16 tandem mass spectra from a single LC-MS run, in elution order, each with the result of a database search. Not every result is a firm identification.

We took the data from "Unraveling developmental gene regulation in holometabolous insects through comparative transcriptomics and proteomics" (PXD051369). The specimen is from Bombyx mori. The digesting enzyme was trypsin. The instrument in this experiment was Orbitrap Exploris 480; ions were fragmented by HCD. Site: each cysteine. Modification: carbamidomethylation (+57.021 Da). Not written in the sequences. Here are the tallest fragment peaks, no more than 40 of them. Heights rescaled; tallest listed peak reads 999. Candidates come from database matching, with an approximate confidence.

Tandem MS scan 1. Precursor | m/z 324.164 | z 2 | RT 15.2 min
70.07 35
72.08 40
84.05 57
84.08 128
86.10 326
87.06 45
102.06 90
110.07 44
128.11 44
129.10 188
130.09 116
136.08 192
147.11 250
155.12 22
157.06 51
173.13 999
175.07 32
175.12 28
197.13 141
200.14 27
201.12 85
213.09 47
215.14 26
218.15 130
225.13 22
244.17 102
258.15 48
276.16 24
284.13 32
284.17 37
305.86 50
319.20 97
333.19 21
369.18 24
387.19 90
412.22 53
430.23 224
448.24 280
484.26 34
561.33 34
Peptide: not identified
Measured neutral mass: 646.313 Da

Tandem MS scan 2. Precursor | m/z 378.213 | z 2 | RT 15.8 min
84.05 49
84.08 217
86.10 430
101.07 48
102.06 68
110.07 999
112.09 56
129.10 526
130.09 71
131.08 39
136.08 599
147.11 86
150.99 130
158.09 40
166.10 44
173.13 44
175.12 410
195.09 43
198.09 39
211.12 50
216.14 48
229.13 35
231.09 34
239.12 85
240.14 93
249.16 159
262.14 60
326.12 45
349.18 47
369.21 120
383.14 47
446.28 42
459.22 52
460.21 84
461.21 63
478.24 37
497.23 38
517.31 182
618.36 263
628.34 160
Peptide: HTASLAR 75% or another sequence or form 25%
Measured neutral mass: 754.411 Da
Fragment annotation: 86.10 [Imm-L/I] | 110.07 [Imm-H] | 112.09 [Imm-R-NH3] | 158.09 [y1-NH3] | 175.12 [y1] | 211.12 [a2] | 229.13 [y2-NH3] | 239.12 [b2] | 369.21 [prec-H2O²⁺] | 446.28 [y4] | 517.31 [y5] | 618.36 [y6]

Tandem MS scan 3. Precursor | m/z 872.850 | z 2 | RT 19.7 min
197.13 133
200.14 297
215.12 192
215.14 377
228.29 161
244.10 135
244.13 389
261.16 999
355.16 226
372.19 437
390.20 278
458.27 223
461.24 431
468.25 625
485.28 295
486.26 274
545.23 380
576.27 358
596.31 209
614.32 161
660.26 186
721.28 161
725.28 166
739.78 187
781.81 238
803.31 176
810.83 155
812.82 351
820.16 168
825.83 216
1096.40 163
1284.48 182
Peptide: no confident match
Measured neutral mass: 1743.685 Da

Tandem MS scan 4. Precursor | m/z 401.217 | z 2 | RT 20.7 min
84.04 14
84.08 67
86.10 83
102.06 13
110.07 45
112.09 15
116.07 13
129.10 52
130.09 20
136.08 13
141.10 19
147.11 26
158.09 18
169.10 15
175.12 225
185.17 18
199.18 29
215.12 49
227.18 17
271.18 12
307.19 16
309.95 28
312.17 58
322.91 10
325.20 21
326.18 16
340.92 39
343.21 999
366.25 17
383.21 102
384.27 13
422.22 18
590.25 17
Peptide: AGELAQGR 25% or another sequence or form 75%
Measured neutral mass: 800.419 Da
Fragment annotation: 84.04 [Imm-E-H2O] | 86.10 [Imm-L/I] | 102.06 [Imm-E] | 112.09 [Imm-R-NH3] | 158.09 [y1-NH3] | 175.12 [y1] | 215.12 [y2-NH3]

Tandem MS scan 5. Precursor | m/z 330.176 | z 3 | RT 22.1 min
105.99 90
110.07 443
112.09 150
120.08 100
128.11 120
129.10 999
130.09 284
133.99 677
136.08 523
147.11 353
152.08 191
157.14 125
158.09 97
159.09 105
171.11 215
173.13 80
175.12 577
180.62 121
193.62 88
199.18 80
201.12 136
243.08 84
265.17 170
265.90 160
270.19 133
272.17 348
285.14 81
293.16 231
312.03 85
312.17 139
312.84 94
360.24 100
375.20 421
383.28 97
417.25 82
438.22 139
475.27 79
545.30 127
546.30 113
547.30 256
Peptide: IGDVEDKGR 55% or another sequence or form 45%
Measured neutral mass: 987.506 Da
Fragment annotation: 112.09 [Imm-R-NH3] | 158.09 [y1-NH3] | 171.11 [b2] | 175.12 [y1] | 180.62 [y3²⁺] | 360.24 [y3] | 438.22 [y8²⁺] | 475.27 [y4]

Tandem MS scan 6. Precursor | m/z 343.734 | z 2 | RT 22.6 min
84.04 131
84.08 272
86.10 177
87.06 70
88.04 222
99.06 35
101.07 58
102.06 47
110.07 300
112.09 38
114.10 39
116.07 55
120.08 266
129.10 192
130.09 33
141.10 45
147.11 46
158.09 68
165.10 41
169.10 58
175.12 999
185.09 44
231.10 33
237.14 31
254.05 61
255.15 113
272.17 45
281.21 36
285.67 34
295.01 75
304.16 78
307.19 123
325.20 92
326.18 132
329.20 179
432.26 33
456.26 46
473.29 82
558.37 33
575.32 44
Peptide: no reliable match
Measured neutral mass: 685.453 Da

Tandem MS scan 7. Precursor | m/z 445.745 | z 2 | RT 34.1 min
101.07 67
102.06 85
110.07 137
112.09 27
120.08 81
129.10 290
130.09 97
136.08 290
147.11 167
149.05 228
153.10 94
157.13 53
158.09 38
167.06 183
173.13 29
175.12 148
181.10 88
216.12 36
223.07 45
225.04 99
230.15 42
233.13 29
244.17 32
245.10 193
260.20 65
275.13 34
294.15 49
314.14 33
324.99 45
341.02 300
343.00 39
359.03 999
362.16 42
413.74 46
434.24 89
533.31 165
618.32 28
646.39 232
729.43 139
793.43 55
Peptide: no confident match
Measured neutral mass: 889.475 Da

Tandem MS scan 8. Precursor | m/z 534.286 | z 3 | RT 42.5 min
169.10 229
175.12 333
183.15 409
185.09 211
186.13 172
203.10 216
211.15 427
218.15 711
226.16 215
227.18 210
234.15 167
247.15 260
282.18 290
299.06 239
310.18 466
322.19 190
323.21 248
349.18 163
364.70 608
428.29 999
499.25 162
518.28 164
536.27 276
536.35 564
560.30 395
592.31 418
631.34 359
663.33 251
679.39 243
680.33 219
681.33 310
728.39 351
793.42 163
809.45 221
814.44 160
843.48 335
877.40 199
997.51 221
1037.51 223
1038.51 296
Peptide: no peptide assigned
Measured neutral mass: 1599.836 Da

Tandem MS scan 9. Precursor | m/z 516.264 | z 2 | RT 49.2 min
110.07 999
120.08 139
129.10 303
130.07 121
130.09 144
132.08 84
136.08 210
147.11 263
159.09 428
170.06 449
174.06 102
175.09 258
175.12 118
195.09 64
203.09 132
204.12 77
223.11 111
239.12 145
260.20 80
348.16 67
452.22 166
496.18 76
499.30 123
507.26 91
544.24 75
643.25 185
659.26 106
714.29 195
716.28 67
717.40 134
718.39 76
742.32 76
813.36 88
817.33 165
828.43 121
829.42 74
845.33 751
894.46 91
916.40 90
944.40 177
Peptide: WQAEQELK 25% or another sequence or form 75%
Measured neutral mass: 1030.513 Da
Fragment annotation: 129.10 [y1-H2O] | 130.09 [y1-NH3] | 147.11 [y1] | 159.09 [Imm-W] | 260.20 [y2] | 507.26 [prec-H2O²⁺]

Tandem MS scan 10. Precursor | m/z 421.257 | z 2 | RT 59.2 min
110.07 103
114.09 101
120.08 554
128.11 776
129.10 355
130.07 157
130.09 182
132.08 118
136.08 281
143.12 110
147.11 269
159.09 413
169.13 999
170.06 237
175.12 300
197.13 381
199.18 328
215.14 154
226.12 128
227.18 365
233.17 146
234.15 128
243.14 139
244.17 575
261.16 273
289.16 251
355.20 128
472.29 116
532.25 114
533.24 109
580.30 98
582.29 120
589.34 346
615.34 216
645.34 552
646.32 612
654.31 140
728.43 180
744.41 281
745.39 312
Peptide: ILEIEPK 65% or LLPEELK 10% or another sequence or form 25%
More than one sequence is compatible with the scan.
Measured neutral mass: 840.499 Da
Fragment annotation, assuming the first: 129.10 [y1-H2O] | 130.09 [y1-NH3] | 147.11 [y1] | 199.18 [a2] | 227.18 [b2] | 244.17 [y2] | 355.20 [y3-H2O] | 615.34 [y5] | 728.43 [y6]

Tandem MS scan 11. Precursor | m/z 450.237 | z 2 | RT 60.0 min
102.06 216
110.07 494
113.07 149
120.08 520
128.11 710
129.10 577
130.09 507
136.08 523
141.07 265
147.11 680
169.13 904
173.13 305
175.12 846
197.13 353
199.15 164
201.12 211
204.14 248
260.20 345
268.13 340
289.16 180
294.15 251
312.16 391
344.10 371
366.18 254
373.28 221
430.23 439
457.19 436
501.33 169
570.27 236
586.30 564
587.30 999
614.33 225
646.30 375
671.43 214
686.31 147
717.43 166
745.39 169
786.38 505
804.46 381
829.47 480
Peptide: IGDYYLR 50% or another sequence or form 50%
Measured neutral mass: 898.459 Da
Fragment annotation: 136.08 [Imm-Y] | 175.12 [y1] | 268.13 [b3-H2O] | 614.33 [y4] | 786.38 [y6]

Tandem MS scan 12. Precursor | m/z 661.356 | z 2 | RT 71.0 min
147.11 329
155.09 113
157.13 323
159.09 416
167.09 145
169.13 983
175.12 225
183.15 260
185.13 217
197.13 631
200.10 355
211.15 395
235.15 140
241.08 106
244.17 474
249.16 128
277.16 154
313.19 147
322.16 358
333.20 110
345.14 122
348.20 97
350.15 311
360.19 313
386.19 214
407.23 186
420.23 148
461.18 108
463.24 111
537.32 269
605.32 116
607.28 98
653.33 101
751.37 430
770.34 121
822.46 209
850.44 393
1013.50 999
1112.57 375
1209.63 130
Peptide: no confident match
Measured neutral mass: 1320.697 Da

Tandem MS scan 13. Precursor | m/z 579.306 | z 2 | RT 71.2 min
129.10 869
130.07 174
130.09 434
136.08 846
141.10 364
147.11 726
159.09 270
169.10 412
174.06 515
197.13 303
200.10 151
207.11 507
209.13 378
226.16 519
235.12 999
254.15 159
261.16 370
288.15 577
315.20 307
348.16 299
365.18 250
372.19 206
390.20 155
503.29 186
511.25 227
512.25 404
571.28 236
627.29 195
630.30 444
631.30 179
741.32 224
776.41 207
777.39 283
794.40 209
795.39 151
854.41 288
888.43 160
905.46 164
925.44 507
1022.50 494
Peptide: LFLEQHENK 50% or another sequence or form 50%
Measured neutral mass: 1156.597 Da
Fragment annotation: 129.10 [y1-H2O] | 130.09 [y1-NH3] | 147.11 [y1] | 261.16 [b2] | 372.19 [y3-H2O] | 390.20 [y3] | 503.29 [b4]

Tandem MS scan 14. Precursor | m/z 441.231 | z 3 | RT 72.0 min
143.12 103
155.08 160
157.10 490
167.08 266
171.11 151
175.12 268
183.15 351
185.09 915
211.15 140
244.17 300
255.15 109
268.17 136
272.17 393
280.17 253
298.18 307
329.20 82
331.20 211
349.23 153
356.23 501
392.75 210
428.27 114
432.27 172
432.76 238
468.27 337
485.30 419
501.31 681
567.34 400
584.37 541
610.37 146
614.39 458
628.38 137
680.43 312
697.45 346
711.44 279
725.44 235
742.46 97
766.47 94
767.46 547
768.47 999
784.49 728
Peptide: unidentified
Measured neutral mass: 1320.671 Da

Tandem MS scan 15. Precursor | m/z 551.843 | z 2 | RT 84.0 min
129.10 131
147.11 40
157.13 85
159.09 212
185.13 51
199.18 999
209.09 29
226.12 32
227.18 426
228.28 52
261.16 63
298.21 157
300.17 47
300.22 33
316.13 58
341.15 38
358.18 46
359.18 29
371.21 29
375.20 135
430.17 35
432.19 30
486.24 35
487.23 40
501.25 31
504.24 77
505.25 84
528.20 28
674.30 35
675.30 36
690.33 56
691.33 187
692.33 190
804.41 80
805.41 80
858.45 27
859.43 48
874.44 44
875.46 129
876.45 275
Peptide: unknown
Measured neutral mass: 1101.671 Da

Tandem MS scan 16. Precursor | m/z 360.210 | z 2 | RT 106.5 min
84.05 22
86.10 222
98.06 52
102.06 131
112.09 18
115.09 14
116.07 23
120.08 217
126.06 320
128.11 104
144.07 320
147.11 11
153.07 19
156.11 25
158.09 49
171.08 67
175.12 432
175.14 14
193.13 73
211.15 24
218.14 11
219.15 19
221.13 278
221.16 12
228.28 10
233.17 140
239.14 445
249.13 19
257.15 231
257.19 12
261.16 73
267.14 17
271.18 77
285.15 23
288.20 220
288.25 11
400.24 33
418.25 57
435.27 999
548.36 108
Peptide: unidentified
Measured neutral mass: 718.405 Da